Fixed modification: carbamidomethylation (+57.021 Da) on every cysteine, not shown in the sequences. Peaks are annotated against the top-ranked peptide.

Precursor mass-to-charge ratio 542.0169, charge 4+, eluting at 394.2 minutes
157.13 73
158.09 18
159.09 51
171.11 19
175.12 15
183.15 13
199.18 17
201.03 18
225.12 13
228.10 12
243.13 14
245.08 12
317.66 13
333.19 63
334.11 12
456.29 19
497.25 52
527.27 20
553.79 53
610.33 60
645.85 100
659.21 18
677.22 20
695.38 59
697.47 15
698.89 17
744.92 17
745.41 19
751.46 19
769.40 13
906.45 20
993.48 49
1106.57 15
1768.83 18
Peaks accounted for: 333.19: y2, 527.27: y4, 769.40: y6, 906.45: y7, 993.48: y8, 497.25: y8^2+, 1106.57: y9, 553.79: y9^2+, 610.33: y10^2+, 645.85: y11^2+, 695.38: y12^2+, 744.92: y13^2+, 677.22: b6, 659.21: b6-H2O, 171.11: int(VA), 225.12: int(EL-H2O), 243.13: int(EL), 245.08: int(DE), 159.09: immonium W
What it could be:
1. GCTNDEVVAILSHELGHWK (prob. 0.99)
Formula: C94H145N27O30S
Calculated mass: 2164.0371 Da
Error: +0.6 ppm
Share of listed intensity explained: 69%
Cleavages seen: 10 of 18
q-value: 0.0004
Neutral mass: 2164.038 Da
Order not shown by the fragments: G1-E6, E14-L15, G16-H17, W18-K19

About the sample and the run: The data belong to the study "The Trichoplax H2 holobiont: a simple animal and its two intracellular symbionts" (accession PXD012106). This one is from Trichoplax sp. H2. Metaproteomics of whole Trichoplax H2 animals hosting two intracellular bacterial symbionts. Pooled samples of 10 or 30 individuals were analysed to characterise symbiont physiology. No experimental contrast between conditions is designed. Protein cleavage by trypsin. Mass spectrometer Q Exactive, fragmentation HCD.